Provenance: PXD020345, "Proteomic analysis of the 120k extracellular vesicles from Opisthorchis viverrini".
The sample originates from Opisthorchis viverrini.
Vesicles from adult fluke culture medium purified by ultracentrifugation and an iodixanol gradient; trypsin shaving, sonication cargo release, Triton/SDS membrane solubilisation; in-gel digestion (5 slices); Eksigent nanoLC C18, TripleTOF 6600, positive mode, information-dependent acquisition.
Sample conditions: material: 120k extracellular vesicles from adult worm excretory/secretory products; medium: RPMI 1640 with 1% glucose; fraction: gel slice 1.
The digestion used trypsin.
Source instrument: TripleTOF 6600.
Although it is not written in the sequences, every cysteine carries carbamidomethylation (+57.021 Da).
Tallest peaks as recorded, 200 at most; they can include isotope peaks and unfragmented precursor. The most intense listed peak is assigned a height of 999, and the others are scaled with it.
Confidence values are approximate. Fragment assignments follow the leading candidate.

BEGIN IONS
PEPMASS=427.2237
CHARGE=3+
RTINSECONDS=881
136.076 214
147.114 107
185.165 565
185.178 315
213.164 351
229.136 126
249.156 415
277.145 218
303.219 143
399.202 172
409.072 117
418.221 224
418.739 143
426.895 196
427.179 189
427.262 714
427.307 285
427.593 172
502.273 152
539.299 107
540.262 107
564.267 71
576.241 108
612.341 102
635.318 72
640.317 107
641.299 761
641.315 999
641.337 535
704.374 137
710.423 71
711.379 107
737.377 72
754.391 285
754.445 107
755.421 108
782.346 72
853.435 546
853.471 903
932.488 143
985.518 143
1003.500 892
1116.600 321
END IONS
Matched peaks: Imm-Y (136.076), a_2 (249.156), y_2 (303.219), y_9++ (502.273), b_6 (704.374), y_8 (932.488), y_9-H2O (985.518), y_9 (1003.500), y_10 (1116.600)
Top candidate: YLAEVQTGDKR (good)
PTMs: none; Elemental formula: C55H90N16O19; Monoisotopic mass: 1278.6568 Da; Precursor mass error: -5.9 ppm; Bonds covered: 5 of 10; From protein: 14-3-3 domain-containing protein (T265_06616, A0A074ZFH9); Protein positions: 262-272; Protein's organism: Opisthorchis viverrini; Observed mass: 1278.649 Da; Residues the ladder does not order: E4-Q6, T7-D9, K10-R11